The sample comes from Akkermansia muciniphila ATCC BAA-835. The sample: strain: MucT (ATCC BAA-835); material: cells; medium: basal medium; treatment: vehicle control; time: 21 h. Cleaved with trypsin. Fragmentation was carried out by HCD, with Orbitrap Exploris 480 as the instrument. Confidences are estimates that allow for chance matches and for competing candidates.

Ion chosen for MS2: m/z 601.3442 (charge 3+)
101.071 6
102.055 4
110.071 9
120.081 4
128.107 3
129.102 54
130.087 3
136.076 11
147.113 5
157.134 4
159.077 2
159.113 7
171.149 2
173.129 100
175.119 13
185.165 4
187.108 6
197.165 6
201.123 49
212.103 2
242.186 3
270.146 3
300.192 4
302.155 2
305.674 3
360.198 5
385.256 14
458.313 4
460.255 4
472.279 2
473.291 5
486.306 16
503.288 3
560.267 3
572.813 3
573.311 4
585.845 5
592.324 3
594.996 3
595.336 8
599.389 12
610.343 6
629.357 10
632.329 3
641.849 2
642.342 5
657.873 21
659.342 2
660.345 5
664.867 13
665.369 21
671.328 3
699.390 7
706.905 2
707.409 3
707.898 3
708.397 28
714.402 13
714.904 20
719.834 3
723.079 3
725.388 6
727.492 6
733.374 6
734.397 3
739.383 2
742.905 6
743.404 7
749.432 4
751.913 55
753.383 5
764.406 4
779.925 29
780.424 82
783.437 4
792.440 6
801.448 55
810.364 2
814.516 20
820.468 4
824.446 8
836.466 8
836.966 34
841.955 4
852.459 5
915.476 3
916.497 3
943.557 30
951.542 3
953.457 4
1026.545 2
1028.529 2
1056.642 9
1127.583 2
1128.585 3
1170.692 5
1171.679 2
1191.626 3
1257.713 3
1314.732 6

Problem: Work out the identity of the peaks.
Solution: 175.12 y1 +R, 385.26 y3 +PL, 486.31 y4 +T, 599.39 y5 +I, 814.52 y7 +SK, 943.56 y8 +E, 472.28 y8²⁺, 1056.64 y9 +I, 1170.69 y10 +N, 585.85 y10²⁺, 1257.71 y11 +S, 629.36 y11²⁺, 1314.73 y12 +G, 657.87 y12²⁺, 708.40 y13²⁺ +T, 751.91 y14²⁺ +S, 801.45 y15²⁺ +V, 201.12 b2 +TV, 300.19 b3 +V, 632.33 b7, 699.39 y13-H2O²⁺, 742.91 y14-H2O²⁺, 743.40 y14-NH3²⁺, 792.44 y15-H2O²⁺, 173.13 a2, 595.34 prec-H2O³⁺, 159.08 int(TG), 159.11 int(VS-CO), 187.11 int(VS), 242.19 int(KI), 102.06 immonium E

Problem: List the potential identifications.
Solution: {"TVVSTGSNIESKITPLR": "90%"}

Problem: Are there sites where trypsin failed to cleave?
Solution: 1 left uncut: after K12.